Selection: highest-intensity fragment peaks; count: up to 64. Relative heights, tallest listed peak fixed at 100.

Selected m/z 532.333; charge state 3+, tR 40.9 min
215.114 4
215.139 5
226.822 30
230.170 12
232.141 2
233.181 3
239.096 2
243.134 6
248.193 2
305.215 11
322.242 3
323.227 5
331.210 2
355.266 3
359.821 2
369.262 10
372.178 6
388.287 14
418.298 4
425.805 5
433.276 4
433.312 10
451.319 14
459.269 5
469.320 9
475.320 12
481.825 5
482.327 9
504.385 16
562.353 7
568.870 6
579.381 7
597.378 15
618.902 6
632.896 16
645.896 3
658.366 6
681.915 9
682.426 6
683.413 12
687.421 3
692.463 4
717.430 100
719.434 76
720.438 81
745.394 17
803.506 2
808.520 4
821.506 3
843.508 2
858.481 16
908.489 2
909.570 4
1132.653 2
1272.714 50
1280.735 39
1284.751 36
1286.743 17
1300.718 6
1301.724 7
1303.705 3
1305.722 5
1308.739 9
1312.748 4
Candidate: [+304.2071]-K[+304.2071]ISAQGAVGR
Est. probability: 90%
Modifications: a TMTpro tag on the N-terminus and a TMTpro tag on K1
Bond coverage: 7 of 9
Protein: Predicted metal-dependent hydrolase (Bd3303, Q6MI67)
Location: 281-290
Protein's organism: Bdellovibrio bacteriovorus
Precursor neutral mass: 1593.977 Da
Order not fixed by the main ion series: A4-Q5, G9-R10
Matched peaks:
mz,ion
215.114,y2-NH3
232.141,y2
305.215,tag ion
331.210,y3
369.262,b1^2
425.805,b2^2
459.269,y5
469.320,b3^2
568.870,b5^2
597.378,b6^2
632.896,b7^2
658.366,y7
682.426,b8^2
745.394,y8
858.481,y9

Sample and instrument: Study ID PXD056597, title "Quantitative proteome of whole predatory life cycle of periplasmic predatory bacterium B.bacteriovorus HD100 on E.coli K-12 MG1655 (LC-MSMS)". Organism: Bdellovibrio bacteriovorus HD100. Experimental condition: strain: HD100 and K-12 MG1655; material: cell pellet; genotype: wild type; medium: Ca/HEPES buffer. For digestion, trypsin was used. Instrument = Orbitrap Fusion Lumos.